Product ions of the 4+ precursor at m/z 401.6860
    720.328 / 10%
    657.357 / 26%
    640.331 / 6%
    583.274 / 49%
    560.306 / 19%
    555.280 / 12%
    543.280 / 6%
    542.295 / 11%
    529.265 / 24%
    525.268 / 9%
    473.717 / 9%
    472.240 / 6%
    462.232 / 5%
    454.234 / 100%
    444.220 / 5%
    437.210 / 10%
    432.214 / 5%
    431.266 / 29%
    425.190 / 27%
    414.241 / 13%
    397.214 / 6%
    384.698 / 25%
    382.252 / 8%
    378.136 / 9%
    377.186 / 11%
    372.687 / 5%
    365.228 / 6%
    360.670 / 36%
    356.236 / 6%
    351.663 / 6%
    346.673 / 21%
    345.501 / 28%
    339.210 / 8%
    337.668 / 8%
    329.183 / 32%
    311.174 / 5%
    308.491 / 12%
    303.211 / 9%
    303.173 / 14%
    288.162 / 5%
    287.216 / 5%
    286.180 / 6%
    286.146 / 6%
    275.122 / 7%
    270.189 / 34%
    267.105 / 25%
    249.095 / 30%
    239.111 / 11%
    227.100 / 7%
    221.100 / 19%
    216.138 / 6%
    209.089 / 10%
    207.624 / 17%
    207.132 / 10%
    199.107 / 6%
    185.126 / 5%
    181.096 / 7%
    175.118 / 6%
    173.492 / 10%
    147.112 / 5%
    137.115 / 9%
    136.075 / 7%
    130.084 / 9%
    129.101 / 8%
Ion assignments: 147.112 y1, 303.211 y2, 431.266 y3, 216.138 y3 2+, 560.306 y4, 657.357 y5, 329.183 y5 2+, 462.232 y7 2+, 308.491 y7 3+, 270.189 b2, 129.101 y1-H2O, 130.084 y1-NH3, 286.180 y2-NH3, 414.241 y3-NH3, 207.624 y3-NH3 2+, 542.295 y4-H2O, 543.280 y4-NH3, 640.331 y5-NH3, 384.698 y6-H2O 2+, 339.210 b3-H3PO4, 454.234 b4-H3PO4, 583.274 b5-H3PO4, 720.328 b6-H3PO4, 360.670 b6-H3PO4 2+, 425.190 b7-H3PO4 2+, 473.717 b8-H3PO4 2+, 377.186 precursor-H3PO4 4+, 199.107 int EP-CO, 209.089 int EP-H2O, 227.100 int EP, 239.111 int EH-CO, 249.095 int EH-H2O, 267.105 int EH
Candidate: RLS[+79.9663]DEHEPEQRK - 99%
Modifications: phosphorylation on S3 | Theoretical neutral mass: 1602.7151 Da | Mass error: -0.2 ppm | Bonds covered: 7 of 11 | Protein: Lariat debranching enzyme (DBR1, Q9UK59) | Position in protein: 512-523 | Observed mass: 1602.715 Da | Residues the ladder does not order: R1-L2, S3-E5, H6-E7

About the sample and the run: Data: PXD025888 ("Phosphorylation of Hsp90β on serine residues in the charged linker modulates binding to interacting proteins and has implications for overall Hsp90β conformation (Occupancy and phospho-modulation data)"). The sample material stems from Homo sapiens. The data come from Orbitrap Fusion.